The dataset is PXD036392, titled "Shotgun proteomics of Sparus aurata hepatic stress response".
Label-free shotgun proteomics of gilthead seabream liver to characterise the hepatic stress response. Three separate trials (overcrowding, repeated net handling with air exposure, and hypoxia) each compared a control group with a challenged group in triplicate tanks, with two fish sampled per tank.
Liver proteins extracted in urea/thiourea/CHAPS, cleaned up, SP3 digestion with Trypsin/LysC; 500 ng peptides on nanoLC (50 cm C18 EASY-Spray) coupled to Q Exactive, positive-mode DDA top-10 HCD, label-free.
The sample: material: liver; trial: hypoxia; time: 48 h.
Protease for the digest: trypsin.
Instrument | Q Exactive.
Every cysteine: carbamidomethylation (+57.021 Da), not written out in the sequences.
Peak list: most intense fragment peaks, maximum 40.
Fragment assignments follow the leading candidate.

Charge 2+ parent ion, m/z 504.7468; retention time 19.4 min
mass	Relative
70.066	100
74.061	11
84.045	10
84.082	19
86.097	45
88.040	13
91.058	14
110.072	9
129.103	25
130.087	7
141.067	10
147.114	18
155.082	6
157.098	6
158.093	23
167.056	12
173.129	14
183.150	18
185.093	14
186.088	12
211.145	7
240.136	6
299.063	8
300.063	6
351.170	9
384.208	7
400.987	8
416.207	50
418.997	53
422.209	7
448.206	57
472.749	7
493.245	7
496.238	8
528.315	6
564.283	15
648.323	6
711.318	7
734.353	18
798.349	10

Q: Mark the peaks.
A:
147.114,y(1) +K
422.209,y(3) +M(+15.99)Q
493.245,y(4) +A
564.283,y(5) +A
711.318,y(6) +M(+15.99)
798.349,y(7) +S
448.206,y(8)^2 +P
211.145,b(2) +LP
129.103,y(1)-H2O
130.087,y(1)-NH3
734.353,y(7)-CH4SO
416.207,y(8)-CH4SO^2
183.150,a(2)
472.749,prec-CH4SO^2
496.238,prec-NH3^2
157.098,int(PS-CO)
185.093,int(PS)
70.066,imm P
84.045,imm Q-NH3
84.082,imm K-NH3
86.097,imm L/I

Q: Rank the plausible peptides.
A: LPSM(+15.99)AAM(+15.99)QK - 99%

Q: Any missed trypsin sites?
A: No, none.

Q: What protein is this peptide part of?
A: Flavin-containing monooxygenase (LOC115592073, A0A671V0K1), residues 432 to 440 (not unique: other genes encoding it, 1).

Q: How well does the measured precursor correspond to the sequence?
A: m/z (calc) = 504.7463; error = +1.0 ppm.